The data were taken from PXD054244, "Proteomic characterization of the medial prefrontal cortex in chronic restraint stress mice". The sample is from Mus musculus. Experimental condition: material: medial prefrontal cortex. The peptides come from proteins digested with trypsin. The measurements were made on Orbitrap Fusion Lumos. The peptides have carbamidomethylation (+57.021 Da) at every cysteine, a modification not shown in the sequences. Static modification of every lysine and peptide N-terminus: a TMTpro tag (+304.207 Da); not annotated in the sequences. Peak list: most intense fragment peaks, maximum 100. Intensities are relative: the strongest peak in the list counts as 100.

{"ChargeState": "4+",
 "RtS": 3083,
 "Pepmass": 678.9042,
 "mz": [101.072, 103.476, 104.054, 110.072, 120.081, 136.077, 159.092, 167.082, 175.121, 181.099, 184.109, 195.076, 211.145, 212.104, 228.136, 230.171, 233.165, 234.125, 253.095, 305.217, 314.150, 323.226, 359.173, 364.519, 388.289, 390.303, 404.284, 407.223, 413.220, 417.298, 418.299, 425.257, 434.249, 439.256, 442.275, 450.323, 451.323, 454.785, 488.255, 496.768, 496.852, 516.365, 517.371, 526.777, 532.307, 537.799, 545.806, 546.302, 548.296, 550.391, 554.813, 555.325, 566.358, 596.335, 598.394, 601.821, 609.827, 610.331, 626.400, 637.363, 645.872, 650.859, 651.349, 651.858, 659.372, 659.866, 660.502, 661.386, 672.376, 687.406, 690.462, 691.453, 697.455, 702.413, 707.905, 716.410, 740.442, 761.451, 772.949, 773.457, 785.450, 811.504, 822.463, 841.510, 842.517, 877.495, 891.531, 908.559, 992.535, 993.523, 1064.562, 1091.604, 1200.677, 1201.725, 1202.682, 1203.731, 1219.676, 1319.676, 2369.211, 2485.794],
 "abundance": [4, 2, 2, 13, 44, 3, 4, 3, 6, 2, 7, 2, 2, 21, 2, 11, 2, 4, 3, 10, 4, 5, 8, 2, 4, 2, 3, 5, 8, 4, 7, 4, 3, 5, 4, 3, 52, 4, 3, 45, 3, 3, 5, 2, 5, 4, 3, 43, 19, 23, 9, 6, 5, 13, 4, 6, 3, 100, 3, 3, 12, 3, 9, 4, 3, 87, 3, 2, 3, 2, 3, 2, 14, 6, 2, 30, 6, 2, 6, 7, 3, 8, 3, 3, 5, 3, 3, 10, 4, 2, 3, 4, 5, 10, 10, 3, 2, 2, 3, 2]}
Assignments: [(451.323, "y1+"), (550.391, "y2+"), (697.455, "y3+"), (811.504, "y4+"), (908.559, "y5+"), (454.785, "y5++"), (442.275, "b1+"), (626.400, "b3+"), (740.442, "b4+"), (877.495, "b5+"), (439.256, "b5++"), (992.535, "b6+"), (496.768, "b6++"), (1091.604, "b7+"), (546.302, "b7++"), (610.331, "b8++"), (407.223, "b8+++"), (659.866, "b9++"), (716.410, "b10++"), (772.949, "b11++"), (891.531, "y5-NH3+"), (488.255, "b6-NH3++"), (601.821, "b8-NH3++"), (650.859, "b9-H2O++"), (651.349, "b9-NH3++"), (184.109, "PN-CO internal"), (211.145, "LP internal"), (212.104, "PN internal"), (228.136, "VQ internal"), (253.095, "HD internal"), (359.173, "PNF internal"), (101.072, "imm Q"), (110.072, "imm H"), (120.081, "imm F"), (305.217, "intact tag"), (773.457, "b11++ isotope")]
Shortlist:
* HLANHDVQVILFLPNFVK - near certain, 99%
Elemental formula: C116[13C]14H204N28[15N]4O30
Matched intensity: 68%
Cleavages seen: 15 of 17
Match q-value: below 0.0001
From protein: Enhancer of mRNA-decapping protein 3 (Edc3, Q8K2D3)
Location: 356-373
Organism: Mus musculus
Precursor neutral mass: 2711.588 Da
Residues whose order the peaks leave open: L2-A3, F12-L13